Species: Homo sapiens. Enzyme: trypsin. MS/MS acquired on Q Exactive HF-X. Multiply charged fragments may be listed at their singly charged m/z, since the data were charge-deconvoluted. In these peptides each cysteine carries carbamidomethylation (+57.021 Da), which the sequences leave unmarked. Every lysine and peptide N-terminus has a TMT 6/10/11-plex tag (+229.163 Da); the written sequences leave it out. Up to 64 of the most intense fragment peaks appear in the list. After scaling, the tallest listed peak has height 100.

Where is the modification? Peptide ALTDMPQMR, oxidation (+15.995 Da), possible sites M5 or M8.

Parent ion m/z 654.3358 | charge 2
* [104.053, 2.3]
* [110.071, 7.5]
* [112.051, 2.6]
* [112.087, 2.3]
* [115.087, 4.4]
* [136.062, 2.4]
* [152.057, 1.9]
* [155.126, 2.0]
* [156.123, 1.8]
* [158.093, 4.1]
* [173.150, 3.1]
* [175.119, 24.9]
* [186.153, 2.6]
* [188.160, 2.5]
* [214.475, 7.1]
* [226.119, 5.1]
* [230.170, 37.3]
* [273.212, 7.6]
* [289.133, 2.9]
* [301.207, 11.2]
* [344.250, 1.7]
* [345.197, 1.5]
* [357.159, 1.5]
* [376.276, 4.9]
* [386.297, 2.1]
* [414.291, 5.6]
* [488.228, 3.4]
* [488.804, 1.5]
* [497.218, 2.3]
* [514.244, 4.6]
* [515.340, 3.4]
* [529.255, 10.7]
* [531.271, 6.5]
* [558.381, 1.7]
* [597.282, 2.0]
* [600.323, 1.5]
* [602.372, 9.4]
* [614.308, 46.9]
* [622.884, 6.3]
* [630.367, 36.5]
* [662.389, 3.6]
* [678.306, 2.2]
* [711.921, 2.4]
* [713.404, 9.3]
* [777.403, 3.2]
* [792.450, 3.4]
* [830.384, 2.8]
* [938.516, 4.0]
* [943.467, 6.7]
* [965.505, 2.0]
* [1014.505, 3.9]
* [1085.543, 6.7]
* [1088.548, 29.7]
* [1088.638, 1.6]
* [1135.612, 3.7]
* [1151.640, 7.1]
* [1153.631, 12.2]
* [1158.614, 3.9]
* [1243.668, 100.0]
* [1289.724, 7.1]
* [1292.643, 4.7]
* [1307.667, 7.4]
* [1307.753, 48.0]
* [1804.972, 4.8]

The fragment evidence, y4 at 531.271 and b5 at 777.403, agrees with M5 but not with M8. The modification is placed on M5, which gives ALTDM(+15.99)PQMR.

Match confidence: 0.99
Ion assignments: 104.05 = imm. M, 112.09 = imm. R-NH3, 158.09 = y1-NH3, 175.12 = y1, 230.17 = tag ion, 273.21 = a1, 289.13 = y2-NH3, 301.21 = b1, 357.16 = internal PQM, 386.30 = a2, 414.29 = b2, 514.24 = y4-NH3, 515.34 = b3, 531.27 = y4, 602.37 = a4, 614.31 = y5-CH4SO, 630.37 = b4, 678.31 = y5, 713.40 = b5-CH4SO, 777.40 = b5, 830.38 = y7-CH4SO, 938.52 = b7-CH4SO, 943.47 = y8-CH4SO, 1307.67 = parent